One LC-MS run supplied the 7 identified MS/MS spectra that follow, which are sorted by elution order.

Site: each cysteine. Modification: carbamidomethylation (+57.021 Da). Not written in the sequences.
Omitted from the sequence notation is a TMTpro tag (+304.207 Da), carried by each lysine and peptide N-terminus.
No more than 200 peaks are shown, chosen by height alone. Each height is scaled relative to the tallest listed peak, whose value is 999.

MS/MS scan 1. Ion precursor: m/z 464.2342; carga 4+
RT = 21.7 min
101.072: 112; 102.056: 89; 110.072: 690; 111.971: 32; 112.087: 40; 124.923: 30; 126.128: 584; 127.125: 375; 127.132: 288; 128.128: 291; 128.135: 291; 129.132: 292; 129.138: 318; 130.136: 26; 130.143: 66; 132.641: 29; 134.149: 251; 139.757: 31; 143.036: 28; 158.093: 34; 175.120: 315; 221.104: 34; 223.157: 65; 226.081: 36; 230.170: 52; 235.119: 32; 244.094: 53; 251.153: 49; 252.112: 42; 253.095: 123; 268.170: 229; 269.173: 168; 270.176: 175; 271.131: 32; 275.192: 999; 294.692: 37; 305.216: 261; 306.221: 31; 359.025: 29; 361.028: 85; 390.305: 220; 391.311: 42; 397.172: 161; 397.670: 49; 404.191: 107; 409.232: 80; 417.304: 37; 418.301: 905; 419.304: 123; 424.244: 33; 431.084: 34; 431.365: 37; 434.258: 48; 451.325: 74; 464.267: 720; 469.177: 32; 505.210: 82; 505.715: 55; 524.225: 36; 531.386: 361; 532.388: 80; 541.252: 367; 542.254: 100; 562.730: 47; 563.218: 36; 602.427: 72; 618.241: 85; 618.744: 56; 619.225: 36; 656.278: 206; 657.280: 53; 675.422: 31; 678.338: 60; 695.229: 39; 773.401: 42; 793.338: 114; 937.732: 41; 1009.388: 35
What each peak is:
- y1, 175.120
- y3, 404.191
- y4, 541.252
- y4^2, 271.131
- y5, 656.278
- y6, 793.338
- y6^2, 397.172
- y8^2, 505.210
- y9^2, 562.730
- b1, 418.301
- b2, 531.386
- b3, 602.427
- y1-17, 158.093
- y4-17, 524.225
- y10-17^2, 618.241
- a1, 390.305
- internal QD, 244.094
- internal HN, 252.112
- internal HD, 253.095
- Q immonium, 101.072
- E immonium, 102.056
- H immonium, 110.072
- R-17 immonium, 112.087
- whole tag, 305.216
- reporter, 126.128
- reporter, 127.125
- reporter, 127.132
- reporter, 128.128
- reporter, 128.135
- reporter, 129.132
- reporter, 129.138
- reporter, 130.136
- reporter, 130.143
- reporter, 134.149
- whole tag 13C, 306.221
- a1 13C, 391.311
- y6^2 13C, 397.670
- b1 13C, 419.304
- y8^2 13C, 505.715
- b2 13C, 532.388
- y4 13C, 542.254
- y10-17^2 13C, 618.744
- y5 13C, 657.280
Top candidate: LLAQDSEHDHNDR
Confidence: 0.99
Organism: Mus musculus
Order taken from the database: S6-E7, N11-D12

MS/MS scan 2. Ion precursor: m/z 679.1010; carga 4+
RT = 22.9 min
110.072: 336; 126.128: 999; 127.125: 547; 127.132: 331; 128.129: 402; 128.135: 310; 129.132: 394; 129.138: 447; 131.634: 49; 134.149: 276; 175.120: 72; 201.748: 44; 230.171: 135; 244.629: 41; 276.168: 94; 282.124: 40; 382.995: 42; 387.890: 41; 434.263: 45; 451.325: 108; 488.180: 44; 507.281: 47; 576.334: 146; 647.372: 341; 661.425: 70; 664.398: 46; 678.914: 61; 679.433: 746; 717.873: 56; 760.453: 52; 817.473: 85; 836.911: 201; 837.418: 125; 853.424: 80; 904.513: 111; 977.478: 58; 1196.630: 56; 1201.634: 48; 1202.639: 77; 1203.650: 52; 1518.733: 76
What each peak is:
- y1, 175.120
- y2, 276.168
- y12^2, 836.911
- y15^2, 977.478
- b1, 434.263
- b3, 576.334
- b4, 647.372
- b5, 760.453
- b6, 817.473
- b7, 904.513
- internal VEK, 661.425
- H immonium, 110.072
- reporter, 126.128
- reporter, 127.125
- reporter, 127.132
- reporter, 128.129
- reporter, 128.135
- reporter, 129.132
- reporter, 129.138
- reporter, 134.149
- y12^2 13C, 837.418
Top candidate: EAAALGSHGSCSSEVEKETR
Confidence: 0.90
Organism: Mus musculus
Order taken from the database: G9-E18

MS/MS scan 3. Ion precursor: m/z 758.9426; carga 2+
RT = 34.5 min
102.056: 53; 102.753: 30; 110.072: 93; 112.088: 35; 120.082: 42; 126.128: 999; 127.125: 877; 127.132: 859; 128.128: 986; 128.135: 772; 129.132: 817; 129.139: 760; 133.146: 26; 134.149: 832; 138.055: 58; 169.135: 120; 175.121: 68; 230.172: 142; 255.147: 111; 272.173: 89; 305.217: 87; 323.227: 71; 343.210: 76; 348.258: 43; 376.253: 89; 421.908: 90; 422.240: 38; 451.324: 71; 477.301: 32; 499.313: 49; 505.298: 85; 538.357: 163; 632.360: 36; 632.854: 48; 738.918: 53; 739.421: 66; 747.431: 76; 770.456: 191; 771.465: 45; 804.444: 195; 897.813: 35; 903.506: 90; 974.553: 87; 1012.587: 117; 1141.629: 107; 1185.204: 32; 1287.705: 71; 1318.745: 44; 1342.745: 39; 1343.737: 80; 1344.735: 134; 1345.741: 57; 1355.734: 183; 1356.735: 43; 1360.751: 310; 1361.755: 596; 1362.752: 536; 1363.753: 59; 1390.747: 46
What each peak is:
- y1, 175.121
- y2, 272.173
- y3, 343.210
- y8, 770.456
- y10, 1012.587
- y11, 1141.629
- b1, 376.253
- b2, 505.298
- b4, 747.431
- b5, 804.444
- b6, 903.506
- b7, 974.553
- b11, 1342.745
- y2-17, 255.147
- a1, 348.258
- a2, 477.301
- E immonium, 102.056
- R-17 immonium, 112.088
- whole tag, 305.217
- reporter, 126.128
- reporter, 127.125
- reporter, 127.132
- reporter, 128.128
- reporter, 128.135
- reporter, 129.132
- reporter, 129.139
- reporter, 133.146
- reporter, 134.149
- y8 13C, 771.465
Top candidate: AELEGVAVTAPR
Confidence: 0.99
Organism: Mus musculus
Order taken from the database: L3-E4, V8-T9

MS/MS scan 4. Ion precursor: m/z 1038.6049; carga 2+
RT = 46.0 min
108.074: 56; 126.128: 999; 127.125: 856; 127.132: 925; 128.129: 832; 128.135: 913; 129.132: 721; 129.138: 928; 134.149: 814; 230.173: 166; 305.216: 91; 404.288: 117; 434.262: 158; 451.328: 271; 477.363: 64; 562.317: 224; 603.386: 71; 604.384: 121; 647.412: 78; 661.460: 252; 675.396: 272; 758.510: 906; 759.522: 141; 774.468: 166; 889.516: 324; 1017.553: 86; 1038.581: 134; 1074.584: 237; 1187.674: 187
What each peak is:
- y1, 451.328
- y3, 661.460
- y4, 758.510
- b1, 434.262
- b2, 562.317
- b3, 675.396
- b4, 774.468
- b5, 889.516
- b6, 1017.553
- b7, 1074.584
- b8, 1187.674
- a3, 647.412
- whole tag, 305.216
- reporter, 126.128
- reporter, 127.125
- reporter, 127.132
- reporter, 128.129
- reporter, 128.135
- reporter, 129.132
- reporter, 129.138
- reporter, 134.149
Top candidate: EQLVDQGIMPPLK
Confidence: 0.99
Organism: Mus musculus
Order taken from the database: P11-L12

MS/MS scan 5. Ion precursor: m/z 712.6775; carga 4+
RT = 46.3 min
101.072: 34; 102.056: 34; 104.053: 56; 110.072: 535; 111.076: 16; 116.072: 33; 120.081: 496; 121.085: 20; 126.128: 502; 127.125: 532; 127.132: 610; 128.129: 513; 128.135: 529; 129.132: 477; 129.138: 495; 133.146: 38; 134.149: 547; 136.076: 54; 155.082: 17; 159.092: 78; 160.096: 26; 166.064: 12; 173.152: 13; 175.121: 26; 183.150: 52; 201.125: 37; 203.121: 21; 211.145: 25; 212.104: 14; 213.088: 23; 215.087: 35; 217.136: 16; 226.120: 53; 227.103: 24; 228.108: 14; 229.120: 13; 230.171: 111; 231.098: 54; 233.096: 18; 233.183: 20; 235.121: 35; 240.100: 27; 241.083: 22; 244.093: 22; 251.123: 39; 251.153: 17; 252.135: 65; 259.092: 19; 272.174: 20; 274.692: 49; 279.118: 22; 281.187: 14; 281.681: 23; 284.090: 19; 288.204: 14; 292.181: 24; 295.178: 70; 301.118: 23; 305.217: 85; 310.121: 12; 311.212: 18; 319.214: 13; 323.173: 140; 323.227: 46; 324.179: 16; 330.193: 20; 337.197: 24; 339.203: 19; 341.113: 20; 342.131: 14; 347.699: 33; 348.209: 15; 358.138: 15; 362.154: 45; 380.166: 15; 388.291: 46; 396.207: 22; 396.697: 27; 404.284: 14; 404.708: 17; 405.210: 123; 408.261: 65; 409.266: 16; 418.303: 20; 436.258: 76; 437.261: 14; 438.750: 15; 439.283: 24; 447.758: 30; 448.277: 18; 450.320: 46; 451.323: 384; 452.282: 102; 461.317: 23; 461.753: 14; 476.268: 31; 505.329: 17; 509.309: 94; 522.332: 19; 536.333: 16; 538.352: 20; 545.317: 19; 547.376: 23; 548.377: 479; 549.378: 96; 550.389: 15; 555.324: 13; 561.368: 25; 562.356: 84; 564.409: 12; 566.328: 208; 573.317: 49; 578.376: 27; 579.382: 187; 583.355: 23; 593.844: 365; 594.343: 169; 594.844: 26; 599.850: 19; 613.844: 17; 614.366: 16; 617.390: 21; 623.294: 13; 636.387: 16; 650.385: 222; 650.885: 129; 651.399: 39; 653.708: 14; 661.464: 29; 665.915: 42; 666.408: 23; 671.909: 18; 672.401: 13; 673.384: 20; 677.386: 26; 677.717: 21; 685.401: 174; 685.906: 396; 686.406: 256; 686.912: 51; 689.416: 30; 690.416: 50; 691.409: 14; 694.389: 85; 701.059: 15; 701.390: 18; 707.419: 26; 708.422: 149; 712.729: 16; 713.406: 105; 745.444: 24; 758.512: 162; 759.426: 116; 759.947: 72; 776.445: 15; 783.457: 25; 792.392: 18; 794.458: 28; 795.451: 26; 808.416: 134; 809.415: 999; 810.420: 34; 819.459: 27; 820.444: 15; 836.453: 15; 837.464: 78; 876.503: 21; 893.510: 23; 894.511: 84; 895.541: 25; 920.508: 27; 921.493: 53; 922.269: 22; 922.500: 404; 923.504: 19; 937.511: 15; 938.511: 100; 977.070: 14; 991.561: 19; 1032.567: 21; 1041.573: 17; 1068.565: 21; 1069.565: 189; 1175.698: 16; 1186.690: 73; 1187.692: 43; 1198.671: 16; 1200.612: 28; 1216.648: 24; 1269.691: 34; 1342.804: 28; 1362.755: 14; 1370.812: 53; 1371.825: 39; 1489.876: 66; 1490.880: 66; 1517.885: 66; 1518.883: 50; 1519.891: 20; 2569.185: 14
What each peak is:
- y1, 451.323
- y2, 548.377
- y2^2, 274.692
- y3, 661.464
- y4, 758.512
- y9^2, 617.390
- y10^2, 665.915
- b1, 461.317
- b7^2, 536.333
- b8, 1186.690
- b8^2, 593.844
- b9^2, 650.385
- b10, 1370.812
- b10^2, 685.906
- b11, 1517.885
- b11^2, 759.426
- b15^2, 920.508
- b16^2, 977.070
- b10-17^2, 677.386
- b14-17^2, 876.503
- a10, 1342.804
- a11, 1489.876
- precursor-17^4, 708.422
- internal PGA, 226.120
- internal PPG, 252.135
- internal PPGA, 323.173
- internal PGAL, 339.203
- internal PPGAL, 436.258
- internal PGALH, 476.268
- internal PPGALH, 573.317
- E immonium, 102.056
- H immonium, 110.072
- F immonium, 120.081
- whole tag, 305.217
- reporter, 126.128
- reporter, 127.125
- reporter, 127.132
- reporter, 128.129
- reporter, 128.135
- reporter, 129.132
- reporter, 129.138
- reporter, 133.146
- reporter, 134.149
- H immonium 13C, 111.076
- F immonium 13C, 121.085
- internal PPGA 13C, 324.179
- internal PPGAL 13C, 437.261
- y2 13C, 549.378
- b8^2 13C, 594.343
- b8^2 13C2, 594.844
- b9^2 13C, 650.885
- b10^2 13C, 686.406
- b10^2 13C2, 686.912
- b8 13C, 1187.692
- b10 13C, 1371.825
- a11 13C, 1490.880
- b11 13C, 1518.883
- b11 13C2, 1519.891
Top candidate: RPLEATVDLAFPPGALHPLPK
Confidence: 0.99
Organism: Mus musculus
Order taken from the database: P2-V7, P13-A15
Likely also present: FGGQDIFMTEEQK/3 at m/z 713.38, with b2 509.309, b3 566.328, y2 579.382, b4 694.389, b5 809.415, y4 837.464, b6 922.500, y5 938.511, b7 1069.565, b8 1200.612

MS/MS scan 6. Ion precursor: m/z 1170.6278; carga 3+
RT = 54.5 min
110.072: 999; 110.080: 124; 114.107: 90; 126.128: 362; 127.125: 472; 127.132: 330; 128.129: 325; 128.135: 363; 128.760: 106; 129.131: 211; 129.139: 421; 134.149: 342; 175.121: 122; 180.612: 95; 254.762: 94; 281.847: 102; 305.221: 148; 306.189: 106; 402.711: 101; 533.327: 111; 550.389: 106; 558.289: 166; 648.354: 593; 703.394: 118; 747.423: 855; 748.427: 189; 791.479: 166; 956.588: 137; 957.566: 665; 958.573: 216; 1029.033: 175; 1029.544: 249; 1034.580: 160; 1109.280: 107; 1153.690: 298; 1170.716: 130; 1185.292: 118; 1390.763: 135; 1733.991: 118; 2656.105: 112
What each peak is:
- y1, 175.121
- y7, 791.479
- y10, 1034.580
- y13, 1390.763
- y19^2, 1029.033
- b2, 533.327
- b3, 648.354
- b4, 747.423
- b6, 957.566
- b8, 1153.690
- H immonium, 110.072
- reporter, 126.128
- reporter, 127.125
- reporter, 127.132
- reporter, 128.129
- reporter, 128.135
- reporter, 129.131
- reporter, 129.139
- reporter, 134.149
- b4 13C, 748.427
- b6 13C, 958.573
- y19^2 13C, 1029.544
Top candidate: VEDVPIPVHYPPESQQGLWGGEGLILGYR
Confidence: 0.90
Organism: Mus musculus
Order taken from the database: V1-E2, P5-I6, P7-V8, H9-Y10, P11-Q16, G17-W19, G20-E22, G23-Y28

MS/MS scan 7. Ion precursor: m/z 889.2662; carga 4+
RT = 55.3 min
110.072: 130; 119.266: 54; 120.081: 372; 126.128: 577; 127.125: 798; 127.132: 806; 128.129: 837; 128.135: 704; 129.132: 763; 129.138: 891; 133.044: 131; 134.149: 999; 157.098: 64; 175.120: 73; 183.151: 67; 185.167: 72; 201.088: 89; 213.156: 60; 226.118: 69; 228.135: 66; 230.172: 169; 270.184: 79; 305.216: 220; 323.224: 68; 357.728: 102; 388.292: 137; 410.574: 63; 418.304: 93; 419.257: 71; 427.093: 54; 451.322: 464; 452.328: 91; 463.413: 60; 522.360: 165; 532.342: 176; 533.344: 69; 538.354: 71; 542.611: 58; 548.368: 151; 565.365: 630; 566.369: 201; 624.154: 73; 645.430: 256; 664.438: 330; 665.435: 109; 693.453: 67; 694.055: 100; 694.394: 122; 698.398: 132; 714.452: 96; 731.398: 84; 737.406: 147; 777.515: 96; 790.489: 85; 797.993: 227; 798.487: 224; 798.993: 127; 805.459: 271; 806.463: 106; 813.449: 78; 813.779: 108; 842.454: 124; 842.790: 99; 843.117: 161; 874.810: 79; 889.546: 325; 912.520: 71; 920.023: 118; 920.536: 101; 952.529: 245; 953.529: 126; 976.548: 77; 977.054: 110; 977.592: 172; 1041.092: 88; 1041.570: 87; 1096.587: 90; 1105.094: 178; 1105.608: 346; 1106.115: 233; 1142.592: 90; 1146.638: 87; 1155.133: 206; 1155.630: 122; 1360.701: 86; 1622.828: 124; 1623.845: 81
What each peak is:
- y1, 451.322
- y2, 565.365
- y3, 664.438
- y4, 777.515
- y6, 977.592
- b1, 419.257
- b2, 532.342
- b3, 645.430
- b4, 805.459
- b5, 952.529
- b8^2, 797.993
- b11^2, 976.548
- b13^2, 1105.094
- b13-17^2, 1096.587
- internal GV, 157.098
- internal AE, 201.088
- internal GVA, 228.135
- internal VIG, 270.184
- F immonium, 120.081
- C(cam) immonium, 133.044
- whole tag, 305.216
- reporter, 126.128
- reporter, 127.125
- reporter, 127.132
- reporter, 128.129
- reporter, 128.135
- reporter, 129.132
- reporter, 129.138
- reporter, 134.149
- y1 13C, 452.328
- b2 13C, 533.344
- y2 13C, 566.369
- y3 13C, 665.435
- b4 13C, 806.463
- b5 13C, 953.529
- b11^2 13C, 977.054
Top candidate: NILCFPIKNENQEVIGVAELVNK
Confidence: 0.99
Order taken from the database: P6-K8, N9-N11, Q12-E13, V14-V17, A18-E19

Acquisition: This one is from Mus musculus. Medial prefrontal cortex lysed in SDS buffer with protease inhibitors, reduced with DTT, alkylated with iodoacetamide, acetone precipitated, digested, TMT labelled; LC-MS/MS on Orbitrap Fusion Lumos. Sample details: material: medial prefrontal cortex. Digestion protease: trypsin. Recorded on Orbitrap Fusion Lumos.